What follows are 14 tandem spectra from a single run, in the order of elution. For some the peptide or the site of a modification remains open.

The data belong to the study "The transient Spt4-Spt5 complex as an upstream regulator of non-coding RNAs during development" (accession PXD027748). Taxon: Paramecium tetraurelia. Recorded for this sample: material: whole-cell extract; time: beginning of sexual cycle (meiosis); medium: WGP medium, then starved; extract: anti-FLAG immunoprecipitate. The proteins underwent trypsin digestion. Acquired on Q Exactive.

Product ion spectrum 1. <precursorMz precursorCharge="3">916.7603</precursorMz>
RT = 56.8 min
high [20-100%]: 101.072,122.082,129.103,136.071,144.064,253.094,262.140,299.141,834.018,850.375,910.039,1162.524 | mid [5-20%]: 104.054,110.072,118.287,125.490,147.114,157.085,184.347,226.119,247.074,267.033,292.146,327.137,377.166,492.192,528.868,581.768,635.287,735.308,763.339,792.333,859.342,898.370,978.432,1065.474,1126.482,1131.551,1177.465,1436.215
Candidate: YYQPQKPFGYQGQPSQSQQMNSR via the M+1 peak
Estimated probability: 90%
Alternative assignments: none close
Cleavages seen: 7 of 22 | Order not fixed by the main ion series: Q3-Q13, Q19-R23
Peak identities: 104.054 M immonium | 299.141 a2 | 327.137 b2 | 581.768 y10(2+) | 635.287 y5 | 763.339 y6 | 850.375 y7 | 978.432 y8 | 1065.474 y9 | 1162.524 y10

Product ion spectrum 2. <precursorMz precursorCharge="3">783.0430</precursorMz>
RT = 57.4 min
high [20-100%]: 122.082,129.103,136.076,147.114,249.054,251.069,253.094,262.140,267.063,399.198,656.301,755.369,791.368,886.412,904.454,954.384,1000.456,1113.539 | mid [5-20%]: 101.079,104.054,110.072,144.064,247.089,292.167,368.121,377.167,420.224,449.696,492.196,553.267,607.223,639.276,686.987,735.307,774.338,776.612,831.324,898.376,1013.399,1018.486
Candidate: KYQNEQLNSQLNMVQEHDK via the M+1 peak
Estimated probability: 99%
Alternative assignments: none close
Cleavages seen: 14 of 18 | Order not fixed by the main ion series: K1-Y2, N4-Q6, Q15-E16
Peak identities: 104.054 M immonium | 110.072 H immonium | 129.103 y1-H2O | 136.076 Y immonium | 147.114 y1 | 253.094 internal-HD | 262.140 y2 | 292.167 b2 | 399.198 y3 | 420.224 b3 | 553.267 b9(2+) | 639.276 y5-NH3 | 656.301 y5 | 755.369 y6 | 774.338 b6-NH3 | 791.368 b6 | 886.412 y7 | 904.454 b7 | 1000.456 y8 | 1018.486 b8 | 1113.539 y9

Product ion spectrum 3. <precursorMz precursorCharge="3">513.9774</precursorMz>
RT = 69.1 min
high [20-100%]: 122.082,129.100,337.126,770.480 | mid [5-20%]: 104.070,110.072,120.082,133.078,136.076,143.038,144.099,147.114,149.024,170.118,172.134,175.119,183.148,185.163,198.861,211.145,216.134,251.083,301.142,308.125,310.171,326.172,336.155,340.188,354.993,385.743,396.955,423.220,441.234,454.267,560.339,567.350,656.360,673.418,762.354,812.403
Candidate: SKPLETIPLDKLGK via the M+1 peak
Estimated probability: 90%
Alternative assignments: none close
Cleavages seen: 6 of 13 | Order not fixed by the main ion series: S1-K2, P3-T6, D10-G13
Peak identities: 147.114 y1 | 216.134 b2 | 385.743 y7(2+) | 560.339 y5 | 656.360 b6 | 673.418 y6 | 770.480 y7

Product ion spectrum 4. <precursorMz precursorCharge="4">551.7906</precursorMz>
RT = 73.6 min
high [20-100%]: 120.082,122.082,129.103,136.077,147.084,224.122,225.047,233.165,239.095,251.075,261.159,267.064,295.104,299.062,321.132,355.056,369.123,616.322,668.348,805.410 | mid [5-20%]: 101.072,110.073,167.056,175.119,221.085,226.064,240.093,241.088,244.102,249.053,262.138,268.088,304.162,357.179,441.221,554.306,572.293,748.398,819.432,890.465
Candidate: IFIDQLNQAQNIHNIHER via the M+1 peak
Estimated probability: 99%
Alternative assignments: none close
Cleavages seen: 9 of 17 | Order not fixed by the main ion series: I1-F2, I3-D4, Q5-Q8, A9-I12
Peak identities: 101.072 Q immonium | 110.073 H immonium | 120.082 F immonium | 175.119 y1 | 233.165 a2 | 261.159 b2 | 304.162 y2 | 357.179 internal-IDQ | 441.221 y3 | 554.306 y4 | 572.293 y14(3+) | 616.322 y10(2+) | 668.348 y5 | 805.410 y6

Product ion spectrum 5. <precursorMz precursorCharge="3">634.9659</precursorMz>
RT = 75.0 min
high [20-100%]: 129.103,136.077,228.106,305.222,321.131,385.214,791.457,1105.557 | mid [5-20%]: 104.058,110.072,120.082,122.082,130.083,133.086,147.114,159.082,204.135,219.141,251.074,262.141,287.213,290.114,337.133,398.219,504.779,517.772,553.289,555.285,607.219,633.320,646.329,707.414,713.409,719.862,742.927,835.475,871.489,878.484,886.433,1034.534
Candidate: GN(+0.98)YEFWAGSGRPVNYGK
Estimated probability: 75%
Alternative assignments: GNYEFWAGSGRPVNYGK via the M+1 peak - 10%
Peak identities for the first candidate: 120.082 F immonium | 129.103 y1-H2O | 136.077 Y immonium | 147.114 y1 | 204.135 y2 | 517.772 y10(2+) | 553.289 y11(2+) | 646.329 y12(2+) | 719.862 y13(2+) | 1034.534 y10 | 1105.557 y11

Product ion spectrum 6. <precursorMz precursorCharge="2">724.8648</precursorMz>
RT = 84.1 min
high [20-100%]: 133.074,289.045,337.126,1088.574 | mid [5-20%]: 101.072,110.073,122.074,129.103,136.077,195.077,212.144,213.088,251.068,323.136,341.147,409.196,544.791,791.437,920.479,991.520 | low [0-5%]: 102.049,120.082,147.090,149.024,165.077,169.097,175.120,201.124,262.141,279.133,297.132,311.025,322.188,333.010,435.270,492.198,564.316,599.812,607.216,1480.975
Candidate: ETQPAENLEIFR via the M+2 peak
Estimated probability: 99%
Alternative assignments: none close
Cleavages seen: 8 of 11 | Order not fixed by the main ion series: E1-Q3, N7-L8
Peak identities: 101.072 Q immonium | 120.082 F immonium | 169.097 internal-PA | 175.120 y1 | 213.088 b2-H2O | 322.188 y2 | 341.147 b3-H2O | 435.270 y3 | 544.791 y9(2+) | 564.316 y4 | 599.812 y10-H2O(2+) | 791.437 y6 | 920.479 y7 | 991.520 y8 | 1088.574 y9

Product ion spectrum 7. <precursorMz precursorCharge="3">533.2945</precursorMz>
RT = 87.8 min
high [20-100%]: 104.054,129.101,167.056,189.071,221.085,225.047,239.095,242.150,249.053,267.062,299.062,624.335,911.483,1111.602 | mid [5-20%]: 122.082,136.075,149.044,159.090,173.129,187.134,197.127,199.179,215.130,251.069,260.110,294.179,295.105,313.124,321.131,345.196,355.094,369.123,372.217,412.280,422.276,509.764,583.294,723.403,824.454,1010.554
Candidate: MGALITVSTVSDKFK via the M+1 peak
Estimated probability: 99%
Alternative assignments: none close
Cleavages seen: 10 of 14 | Order not fixed by the main ion series: M1-G2, S11-D12, F14-K15
Peak identities: 104.054 M immonium | 129.101 y1-H2O | 189.071 b2 | 242.150 internal-GAL | 260.110 b3 | 294.179 y2 | 422.276 y3 | 624.335 y5 | 723.403 y6 | 824.454 y7 | 911.483 y8 | 1010.554 y9 | 1111.602 y10

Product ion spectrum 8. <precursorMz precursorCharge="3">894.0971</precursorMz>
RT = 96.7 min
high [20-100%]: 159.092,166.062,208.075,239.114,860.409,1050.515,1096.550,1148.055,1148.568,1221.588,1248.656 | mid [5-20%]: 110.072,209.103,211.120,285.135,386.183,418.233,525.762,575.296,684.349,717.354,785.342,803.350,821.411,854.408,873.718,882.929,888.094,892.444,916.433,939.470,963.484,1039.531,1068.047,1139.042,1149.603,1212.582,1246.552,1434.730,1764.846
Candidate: TNQIETTNQSEFIYSDIEKEYK
Estimated probability: 40%
Alternative assignments: none close
Peak identities: 860.409 y21(3+) | 888.094 p-H2O(3+) | 1246.552 b11 | 1434.730 y11

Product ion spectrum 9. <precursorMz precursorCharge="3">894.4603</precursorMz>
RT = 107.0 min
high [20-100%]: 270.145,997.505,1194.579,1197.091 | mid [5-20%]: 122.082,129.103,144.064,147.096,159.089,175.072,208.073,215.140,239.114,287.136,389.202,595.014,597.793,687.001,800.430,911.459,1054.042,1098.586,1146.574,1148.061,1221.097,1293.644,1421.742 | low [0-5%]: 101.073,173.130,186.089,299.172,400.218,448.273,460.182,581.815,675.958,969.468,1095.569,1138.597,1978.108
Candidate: SSITGQIIMDNVKVPQENMFTTVK via the M+1 peak
Estimated probability: 90%
Alternative assignments: none close
Cleavages seen: 9 of 23 | Order not fixed by the main ion series: I3-T4, G5-Q6, I8-V12, P15-Q16, E17-F20, T21-K24
Peak identities: 129.103 y1-H2O | 175.072 b2 | 186.089 internal-GQ | 215.140 internal-IT | 270.145 b3-H2O | 287.136 internal-TGQ | 299.172 internal-GQI | 389.202 b4 | 400.218 internal-ITGQ | 448.273 y4 | 460.182 internal-MDNV | 597.793 y10(2+) | 969.468 y8 | 997.505 y17(2+) | 1054.042 y18(2+) | 1194.579 y10 | 1293.644 y11 | 1421.742 y12

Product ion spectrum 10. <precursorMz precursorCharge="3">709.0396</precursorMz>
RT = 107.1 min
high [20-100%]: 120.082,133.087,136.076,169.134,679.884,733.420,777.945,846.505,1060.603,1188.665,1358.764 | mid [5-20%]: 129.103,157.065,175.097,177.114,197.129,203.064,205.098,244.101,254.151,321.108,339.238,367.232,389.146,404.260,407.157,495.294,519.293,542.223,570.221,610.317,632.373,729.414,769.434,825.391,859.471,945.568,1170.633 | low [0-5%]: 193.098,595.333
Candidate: SDFGYPVGLQDVITIDKTR via the M+1 peak
Estimated probability: 99%
Alternative assignments: none close
Cleavages seen: 13 of 18 | Order not fixed by the main ion series: S1-D2, F3-G4, G8-L9, K17-R19
Peak identities: 120.082 F immonium | 136.076 Y immonium | 169.134 internal-PV-CO | 197.129 internal-PV | 203.064 b2 | 205.098 internal-FG | 254.151 internal-PVG | 367.232 internal-PVGL | 389.146 b4-H2O | 404.260 y3 | 407.157 b4 | 495.294 internal-PVGLQ | 519.293 y4 | 542.223 a5 | 570.221 b5 | 610.317 internal-PVGLQD | 632.373 y5 | 679.884 y12(2+) | 729.414 y13(2+) | 733.420 y6 | 769.434 y14-NH3(2+) | 777.945 y14(2+) | 846.505 y7 | 859.471 y15(2+) | 945.568 y8 | 1060.603 y9 | 1170.633 y10-H2O | 1188.665 y10 | 1358.764 y12

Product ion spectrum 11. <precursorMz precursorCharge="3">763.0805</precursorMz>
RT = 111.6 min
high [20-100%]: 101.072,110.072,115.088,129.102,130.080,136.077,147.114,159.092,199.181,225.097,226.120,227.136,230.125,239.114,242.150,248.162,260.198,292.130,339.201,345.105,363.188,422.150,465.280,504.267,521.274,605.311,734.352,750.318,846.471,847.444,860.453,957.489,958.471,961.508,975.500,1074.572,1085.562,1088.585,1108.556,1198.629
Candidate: TKYQPELPQLLQLEELDTK via the M+1 peak
Estimated probability: 99%
Alternative assignments: none close
Cleavages seen: 11 of 18 | Order not fixed by the main ion series: T1-Q4, P5-L7, P8-Q9, E15-L16
Peak identities: 101.072 Q immonium | 129.102 y1-H2O | 136.077 Y immonium | 147.114 y1 | 226.120 internal-QP | 230.125 y4-NH3(2+) | 242.150 internal-QL | 248.162 y2 | 292.130 internal-YQ | 339.201 internal-LPQ | 363.188 y3 | 521.274 b4 | 605.311 y5 | 734.352 y6 | 847.444 y7 | 860.453 b7 | 958.471 y8-NH3 | 975.500 y8 | 1085.562 b9 | 1088.585 y9

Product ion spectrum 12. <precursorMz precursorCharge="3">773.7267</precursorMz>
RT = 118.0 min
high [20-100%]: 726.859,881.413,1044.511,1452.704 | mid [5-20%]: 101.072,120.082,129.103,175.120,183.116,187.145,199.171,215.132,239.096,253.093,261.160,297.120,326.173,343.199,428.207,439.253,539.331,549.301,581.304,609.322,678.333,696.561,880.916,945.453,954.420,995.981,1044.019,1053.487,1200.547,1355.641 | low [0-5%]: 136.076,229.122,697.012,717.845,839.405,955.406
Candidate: EANPLDLLPPSTFNIDDYKR via the M+1 peak
Estimated probability: 60%
Alternative assignments: none close
Peak identities: 120.082 F immonium | 136.076 Y immonium | 175.120 y1 | 297.120 b3-H2O | 326.173 internal-PLD | 439.253 internal-PLDL | 581.304 y4 | 678.333 y11(2+) | 717.845 y12-H2O(2+) | 726.859 y12(2+) | 1053.487 y8-NH3 | 1355.641 y11 | 1452.704 y12

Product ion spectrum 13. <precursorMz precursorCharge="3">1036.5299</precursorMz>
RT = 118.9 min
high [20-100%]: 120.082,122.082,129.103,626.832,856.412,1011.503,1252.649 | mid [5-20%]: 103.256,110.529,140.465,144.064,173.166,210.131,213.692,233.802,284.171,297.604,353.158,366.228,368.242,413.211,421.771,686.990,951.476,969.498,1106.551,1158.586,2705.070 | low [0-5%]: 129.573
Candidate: YKYQDSLIFINGPLSDPSVLTNIDEHK via the M+1 peak
Estimated probability: 85%
Alternative assignments: none close
Cleavages seen: 7 of 26 | Order not fixed by the main ion series: Y1-I8, I10-D16, P17-V19, T21-D24, H26-K27
Peak identities: 120.082 F immonium | 129.103 y1-H2O | 284.171 y2 | 413.211 y3 | 626.832 y11(2+) | 856.412 y7 | 951.476 y8-H2O | 969.498 y8 | 1011.503 b8 | 1158.586 b9 | 1252.649 y11

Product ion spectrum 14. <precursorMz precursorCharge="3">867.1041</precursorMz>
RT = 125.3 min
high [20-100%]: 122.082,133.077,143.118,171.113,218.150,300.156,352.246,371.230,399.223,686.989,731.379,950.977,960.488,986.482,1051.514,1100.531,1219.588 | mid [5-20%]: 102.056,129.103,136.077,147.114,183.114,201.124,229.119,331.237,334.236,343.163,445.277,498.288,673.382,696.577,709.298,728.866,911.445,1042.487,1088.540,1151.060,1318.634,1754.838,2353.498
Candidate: GLEVVEAACGITHVMQGETVENLAK via the M+1 peak
Estimated probability: 99%
Alternative assignments: none close
Cleavages seen: 14 of 24 | Order not fixed by the main ion series: G1-L2, A8-V14, G17-T19, V20-E21
Peak identities: 102.056 E immonium | 129.103 y1-H2O | 143.118 a2 | 147.114 y1 | 171.113 b2 | 201.124 y2-NH3 | 218.150 y2 | 229.119 internal-EV | 300.156 b3 | 331.237 y3 | 343.163 internal-VEN | 371.230 a4 | 399.223 b4 | 445.277 y4 | 498.288 b5 | 673.382 y6 | 911.445 b10-H2O | 950.977 y18(2+) | 960.488 y9 | 986.482 y19(2+) | 1042.487 y20-NH3(2+) | 1088.540 y10 | 1100.531 y21(2+) | 1219.588 y11